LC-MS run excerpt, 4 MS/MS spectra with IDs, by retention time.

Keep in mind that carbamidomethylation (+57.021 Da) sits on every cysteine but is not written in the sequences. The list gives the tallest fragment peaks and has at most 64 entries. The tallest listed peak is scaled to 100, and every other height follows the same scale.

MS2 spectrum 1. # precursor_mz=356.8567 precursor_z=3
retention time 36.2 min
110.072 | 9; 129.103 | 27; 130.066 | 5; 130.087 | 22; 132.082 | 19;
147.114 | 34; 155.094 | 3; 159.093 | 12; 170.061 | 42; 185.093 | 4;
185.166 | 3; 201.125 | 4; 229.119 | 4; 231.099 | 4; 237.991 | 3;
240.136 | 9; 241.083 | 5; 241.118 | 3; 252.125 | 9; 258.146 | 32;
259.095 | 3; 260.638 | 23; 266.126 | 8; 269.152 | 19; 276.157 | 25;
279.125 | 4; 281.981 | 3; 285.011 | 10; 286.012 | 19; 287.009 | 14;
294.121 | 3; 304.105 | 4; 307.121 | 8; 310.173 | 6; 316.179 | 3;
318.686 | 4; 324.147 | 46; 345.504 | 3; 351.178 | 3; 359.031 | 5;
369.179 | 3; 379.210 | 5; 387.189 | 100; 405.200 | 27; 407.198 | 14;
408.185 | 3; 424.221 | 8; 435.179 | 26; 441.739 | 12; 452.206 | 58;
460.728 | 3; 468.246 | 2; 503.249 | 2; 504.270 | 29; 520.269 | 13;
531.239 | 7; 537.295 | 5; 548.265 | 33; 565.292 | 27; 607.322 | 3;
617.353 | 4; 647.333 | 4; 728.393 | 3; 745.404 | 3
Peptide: WHQLVEEK - 99%
Elemental formula: C49H73N13O14; Share of listed intensity explained: 66%; From protein: Synaptotagmin-3 (SYT3, Q9BQG1); Protein's organism: Homo sapiens; Precursor neutral mass: 1067.548 Da
Assigned peaks:
| m/z | ion |
|---|---|
| 110.072 | H immonium |
| 129.103 | y1-H2O |
| 130.087 | y1-NH3 |
| 147.114 | y1 |
| 159.093 | W immonium |
| 201.125 | internal VE-CO |
| 229.119 | internal VE |
| 231.099 | internal EE-CO |
| 241.083 | internal EE-H2O |
| 258.146 | y2-H2O |
| 259.095 | internal EE |
| 266.126 | internal HQ |
| 276.157 | y2 |
| 324.147 | b2 |
| 351.178 | precursor-NH3(3+) |
| 379.210 | internal HQL |
| 387.189 | y3-H2O |
| 405.200 | y3 |
| 435.179 | b3-NH3 |
| 441.739 | y7(2+) |
| 452.206 | b3 |
| 504.270 | y4 |
| 537.295 | a4 |
| 548.265 | b4-NH3 |
| 565.292 | b4 |
| 617.353 | y5 |
| 647.333 | b5-NH3 |
| 728.393 | y6-NH3 |

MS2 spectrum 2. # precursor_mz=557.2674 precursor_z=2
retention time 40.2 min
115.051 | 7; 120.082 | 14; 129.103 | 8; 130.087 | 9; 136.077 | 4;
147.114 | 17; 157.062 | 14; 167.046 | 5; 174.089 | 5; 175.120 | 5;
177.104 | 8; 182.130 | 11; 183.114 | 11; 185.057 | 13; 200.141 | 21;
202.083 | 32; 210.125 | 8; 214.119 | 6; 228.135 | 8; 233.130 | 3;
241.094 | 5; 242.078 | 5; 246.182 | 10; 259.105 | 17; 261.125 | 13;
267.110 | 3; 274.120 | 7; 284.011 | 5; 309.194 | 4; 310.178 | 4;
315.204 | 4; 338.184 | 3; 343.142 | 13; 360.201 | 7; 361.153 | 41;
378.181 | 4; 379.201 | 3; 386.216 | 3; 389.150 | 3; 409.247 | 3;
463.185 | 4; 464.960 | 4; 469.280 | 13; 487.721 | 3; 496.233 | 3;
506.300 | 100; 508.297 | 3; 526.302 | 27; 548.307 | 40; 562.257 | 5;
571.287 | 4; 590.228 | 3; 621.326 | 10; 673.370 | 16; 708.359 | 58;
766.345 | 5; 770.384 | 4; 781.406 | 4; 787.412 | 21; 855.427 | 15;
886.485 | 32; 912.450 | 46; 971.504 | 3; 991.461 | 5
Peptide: SNGFSDPYVK - 99%
Elemental formula: C50H72N12O17; Share of listed intensity explained: 50%; From protein: Synaptotagmin-3 (SYT3, Q9BQG1); Protein's organism: Homo sapiens; Precursor neutral mass: 1112.520 Da
Assigned peaks:
| m/z | ion |
|---|---|
| 120.082 | F immonium |
| 129.103 | y1-H2O |
| 130.087 | y1-NH3 |
| 136.077 | Y immonium |
| 147.114 | y1 |
| 174.089 | a2 |
| 185.057 | b2-NH3 |
| 202.083 | b2 |
| 233.130 | internal PY-CO |
| 241.094 | b3-H2O |
| 242.078 | b3-NH3 |
| 246.182 | y2 |
| 259.105 | b3 |
| 261.125 | internal PY |
| 389.150 | b4-NH3 |
| 409.247 | y3 |
| 463.185 | internal SDPY |
| 506.300 | y4 |
| 590.228 | b6-H2O |
| 621.326 | y5 |
| 708.359 | y6 |
| 855.427 | y7 |
| 912.450 | y8 |

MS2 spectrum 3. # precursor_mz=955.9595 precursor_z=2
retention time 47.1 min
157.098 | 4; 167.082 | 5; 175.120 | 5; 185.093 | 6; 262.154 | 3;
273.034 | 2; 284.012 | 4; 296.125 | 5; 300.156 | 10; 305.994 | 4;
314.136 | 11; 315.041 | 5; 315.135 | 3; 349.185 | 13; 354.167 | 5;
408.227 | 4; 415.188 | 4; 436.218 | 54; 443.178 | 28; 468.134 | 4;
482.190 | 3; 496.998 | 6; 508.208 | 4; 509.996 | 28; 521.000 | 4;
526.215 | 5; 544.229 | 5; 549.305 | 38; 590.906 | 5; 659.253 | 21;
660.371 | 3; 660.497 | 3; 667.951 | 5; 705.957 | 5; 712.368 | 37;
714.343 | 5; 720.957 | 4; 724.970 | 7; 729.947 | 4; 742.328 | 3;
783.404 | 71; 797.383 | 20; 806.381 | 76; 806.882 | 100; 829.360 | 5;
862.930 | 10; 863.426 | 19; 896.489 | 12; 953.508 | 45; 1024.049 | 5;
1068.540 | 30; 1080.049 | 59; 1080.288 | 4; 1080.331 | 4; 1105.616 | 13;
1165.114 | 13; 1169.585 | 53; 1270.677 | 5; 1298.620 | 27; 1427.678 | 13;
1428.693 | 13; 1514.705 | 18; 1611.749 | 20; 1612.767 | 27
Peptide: ADLPSEETDGIAYISSSR - 99%
Elemental formula: C80H127N21O33; Share of listed intensity explained: 75%; From protein: Protein kinase C zeta type (PRKCZ, Q05513); Protein's organism: Homo sapiens; Precursor neutral mass: 1909.904 Da
Assigned peaks:
| m/z | ion |
|---|---|
| 157.098 | internal PS-CO |
| 167.082 | internal PS-H2O |
| 175.120 | y1 |
| 185.093 | internal PS |
| 262.154 | y2 |
| 296.125 | internal PSE-H2O |
| 300.156 | b3 |
| 314.136 | internal PSE |
| 349.185 | y3 |
| 436.218 | y4 |
| 443.178 | internal PSEE |
| 544.229 | internal PSEET |
| 549.305 | y5 |
| 659.253 | internal PSEETD |
| 712.368 | y6 |
| 714.343 | y13(2+) |
| 742.328 | b7 |
| 783.404 | y7 |
| 797.383 | y15-H2O(2+) |
| 806.381 | y15(2+) |
| 806.882 | y15(2+) 13C |
| 862.930 | y16(2+) |
| 863.426 | y16(2+) 13C |
| 896.489 | y8 |
| 953.508 | y9 |
| 1068.540 | y10 |
| 1169.585 | y11 |
| 1298.620 | y12 |
| 1427.678 | y13 |
| 1428.693 | y13 13C |
| 1514.705 | y14 |
| 1611.749 | y15 |

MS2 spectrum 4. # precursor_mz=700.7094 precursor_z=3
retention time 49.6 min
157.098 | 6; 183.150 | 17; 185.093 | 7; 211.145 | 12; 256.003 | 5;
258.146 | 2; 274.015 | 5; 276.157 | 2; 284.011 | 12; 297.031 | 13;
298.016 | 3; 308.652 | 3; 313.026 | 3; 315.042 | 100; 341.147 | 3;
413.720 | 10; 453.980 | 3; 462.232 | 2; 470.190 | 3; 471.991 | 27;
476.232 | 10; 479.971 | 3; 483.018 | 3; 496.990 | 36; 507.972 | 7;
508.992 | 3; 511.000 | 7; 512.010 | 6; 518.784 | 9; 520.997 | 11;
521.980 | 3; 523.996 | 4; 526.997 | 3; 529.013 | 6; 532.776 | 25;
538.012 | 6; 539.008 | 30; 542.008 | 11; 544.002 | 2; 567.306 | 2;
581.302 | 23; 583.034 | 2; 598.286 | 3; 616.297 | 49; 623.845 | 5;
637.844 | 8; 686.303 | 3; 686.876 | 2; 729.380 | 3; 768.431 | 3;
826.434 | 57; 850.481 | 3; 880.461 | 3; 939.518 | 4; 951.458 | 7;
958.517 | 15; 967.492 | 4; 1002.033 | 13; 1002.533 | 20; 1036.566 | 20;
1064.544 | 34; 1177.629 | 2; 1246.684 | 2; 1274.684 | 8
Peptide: PSSEERPPALPLPLPGGEEK - 99%
Elemental formula: C93H150N24O31; Share of listed intensity explained: 51%; From protein: Synaptotagmin-3 (SYT3, Q9BQG1); Protein's organism: Homo sapiens; Precursor neutral mass: 2099.106 Da
Assigned peaks:
| m/z | ion |
|---|---|
| 157.098 | a2 |
| 183.150 | internal LP-CO |
| 185.093 | b2 |
| 211.145 | internal LP |
| 258.146 | y2-H2O |
| 276.157 | y2 |
| 308.652 | y6(2+) |
| 341.147 | internal PGGE |
| 413.720 | y8(2+) |
| 470.190 | internal PGGEE |
| 476.232 | b9(2+) |
| 532.776 | b10(2+) |
| 581.302 | b11(2+) |
| 598.286 | y6-H2O |
| 616.297 | y6 |
| 637.844 | b12(2+) |
| 729.380 | y7 |
| 826.434 | y8 |
| 850.481 | y16(2+) |
| 939.518 | y9 |
| 951.458 | b9 |
| 958.517 | y18(2+) |
| 1002.033 | y19(2+) |
| 1002.533 | y19(2+) 13C |
| 1036.566 | y10 |
| 1064.544 | b10 |
| 1246.684 | a12 |
| 1274.684 | b12 |

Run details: Organism of origin: Homo sapiens. Fragmentation was carried out by HCD.